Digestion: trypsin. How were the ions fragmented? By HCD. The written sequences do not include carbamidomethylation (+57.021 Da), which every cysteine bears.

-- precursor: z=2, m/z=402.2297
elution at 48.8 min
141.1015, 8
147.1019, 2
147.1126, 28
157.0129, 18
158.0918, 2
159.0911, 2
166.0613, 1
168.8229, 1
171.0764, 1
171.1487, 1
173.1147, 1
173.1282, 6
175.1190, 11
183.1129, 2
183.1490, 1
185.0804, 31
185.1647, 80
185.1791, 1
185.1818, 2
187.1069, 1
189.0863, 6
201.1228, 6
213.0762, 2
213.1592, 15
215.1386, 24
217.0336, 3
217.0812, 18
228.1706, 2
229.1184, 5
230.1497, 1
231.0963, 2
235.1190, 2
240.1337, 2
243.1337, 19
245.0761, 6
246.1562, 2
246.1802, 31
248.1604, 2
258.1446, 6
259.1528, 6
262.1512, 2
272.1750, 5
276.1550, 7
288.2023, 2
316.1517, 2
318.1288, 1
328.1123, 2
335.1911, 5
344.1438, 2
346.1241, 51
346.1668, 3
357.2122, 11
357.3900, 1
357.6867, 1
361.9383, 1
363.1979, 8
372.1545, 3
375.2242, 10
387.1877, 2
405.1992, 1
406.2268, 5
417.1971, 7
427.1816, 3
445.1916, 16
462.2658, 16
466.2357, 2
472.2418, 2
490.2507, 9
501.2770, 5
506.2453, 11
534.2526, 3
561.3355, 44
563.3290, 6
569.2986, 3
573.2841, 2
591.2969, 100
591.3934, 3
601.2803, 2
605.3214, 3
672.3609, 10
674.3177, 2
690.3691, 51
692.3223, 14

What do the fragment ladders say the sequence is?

Taking the precursor at m/z 402.2297 with its charge of 2+, we get a neutral mass of 802.445 Da.

With water plus a proton (19.018) as the starting point, the y ladder from the C-terminus reads:
y1 147.1126: +128.0948 = K
y2 246.1802: +99.0676 = V
y3 375.2242: +129.0440 = E
y4 490.2507: +115.0265 = D
y5 591.2969: +101.0462 = T
y6 690.3691: +99.0722 = V
Difference between MH+ and the last y ion: 113.08 = L/I

matched_peptide = LVTDEVK; calculated_mass = 802.444 Da. The steps do not tell L from I, so the letters chosen there are not shown by the ladders.

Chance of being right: 99%
Peak annotations: y1+ at 147.1126; y2+ at 246.1802; y3+ at 375.2242; y4+ at 490.2507; y5+ at 591.2969; y6+ at 690.3691; b2+ at 213.1592; y2-H2O+ at 228.1706; y3-H2O+ at 357.2122; y4-H2O+ at 472.2418; y5-H2O+ at 573.2841; y6-H2O+ at 672.3609; a2+ at 185.1647; int(VT-CO) at 173.1282; int(VT-H2O) at 183.1129; int(TD-CO) at 189.0863; int(VT) at 201.1228; int(TD) at 217.0812; int(EV) at 229.1184; int(DE) at 245.0761; int(VTD) at 316.1517; int(TDE-H2O) at 328.1123; int(DEV) at 344.1438; int(TDE) at 346.1241; int(VTDE) at 445.1916